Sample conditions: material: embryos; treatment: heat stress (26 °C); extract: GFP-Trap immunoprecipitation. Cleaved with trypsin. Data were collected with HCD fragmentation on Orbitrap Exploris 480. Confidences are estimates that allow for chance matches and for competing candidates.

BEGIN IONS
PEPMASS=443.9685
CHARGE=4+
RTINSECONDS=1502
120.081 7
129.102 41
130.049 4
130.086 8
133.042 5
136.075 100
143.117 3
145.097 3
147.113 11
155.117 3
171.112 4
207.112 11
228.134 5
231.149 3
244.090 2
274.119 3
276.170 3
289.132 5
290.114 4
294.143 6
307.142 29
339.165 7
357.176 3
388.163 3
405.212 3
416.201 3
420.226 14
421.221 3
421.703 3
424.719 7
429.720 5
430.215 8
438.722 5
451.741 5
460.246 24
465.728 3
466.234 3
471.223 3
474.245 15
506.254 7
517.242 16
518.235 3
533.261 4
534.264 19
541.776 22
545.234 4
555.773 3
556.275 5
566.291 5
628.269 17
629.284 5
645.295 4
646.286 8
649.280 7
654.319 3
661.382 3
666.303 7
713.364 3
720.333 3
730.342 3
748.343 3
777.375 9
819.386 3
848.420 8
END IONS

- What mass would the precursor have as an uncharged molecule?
  M = (m/z − 1.00728) × 4 = 1771.845 Da.

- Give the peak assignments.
  - 136.075: Y immonium
- 129.102: y1-H2O
- 307.142: y2
- 517.242: y4-NH3
- 474.245: b8++
- 420.226: y3
- 147.113: y1
- 777.375: b6
- 130.086: y1-NH3
- 430.215: b7-NH3++
- 646.286: y5-NH3
- 339.165: int. ENL-H2O
- 120.081: F immonium
- 649.280: b5
- 133.042: C(cam) immonium
- 429.720: b7-H2O++
- 228.134: int. NL
- 289.132: y2-H2O
- 438.722: b7++
- 645.295: y5-H2O
- 290.114: y2-NH3
- 171.112: int. VA
- 276.170: b2
- 143.117: int. VA-CO
- 555.773: b9++
- 388.163: int. NLC[Carbamidomethyl]
- 465.728: b8-NH3++
- 357.176: int. ENL
- 274.119: int. LC[Carbamidomethyl]
- 405.212: b3
- 244.090: int. EN

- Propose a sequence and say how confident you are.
  KFEEDKVAYENLC[Carbamidomethyl]K (prob. 0.99)

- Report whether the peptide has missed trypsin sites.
  Total missed: 2 (after K1 and K6).

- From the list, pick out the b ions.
  b2, b3, b5, b6, b7, b8 and b9.

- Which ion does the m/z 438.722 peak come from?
  At m/z 438.722: b7++, corresponding to the first 7 residues (KFEEDKV), charge 2+.

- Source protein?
  Heat shock protein 90 (hsp-90, Q18688), residues 530 to 543.